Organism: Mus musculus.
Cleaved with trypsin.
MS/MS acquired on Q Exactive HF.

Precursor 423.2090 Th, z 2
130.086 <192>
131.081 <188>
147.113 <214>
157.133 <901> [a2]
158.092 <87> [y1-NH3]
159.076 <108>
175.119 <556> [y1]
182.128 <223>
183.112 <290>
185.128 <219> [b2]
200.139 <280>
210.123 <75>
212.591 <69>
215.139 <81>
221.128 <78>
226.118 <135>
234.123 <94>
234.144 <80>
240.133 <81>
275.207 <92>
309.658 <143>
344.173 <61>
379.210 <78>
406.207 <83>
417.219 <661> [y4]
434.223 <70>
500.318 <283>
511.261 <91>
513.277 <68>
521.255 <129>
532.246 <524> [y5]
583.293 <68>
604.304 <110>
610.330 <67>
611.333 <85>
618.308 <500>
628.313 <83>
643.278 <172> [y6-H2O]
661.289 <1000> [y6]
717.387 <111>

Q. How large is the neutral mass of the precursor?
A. First m/z − 1.00728, then × 2: 844.403 Da.

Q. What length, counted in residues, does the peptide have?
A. It contains 8 residues.

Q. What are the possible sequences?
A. ALEDGGQR (secure)

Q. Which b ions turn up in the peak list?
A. b2.

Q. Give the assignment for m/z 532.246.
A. The peak at m/z 532.246 is assigned to y5, which represents the last 5 residues (DGGQR), charge 1+.

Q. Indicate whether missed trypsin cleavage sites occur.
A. The peptide contains none.

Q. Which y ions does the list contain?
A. y1, y4, y5 and y6.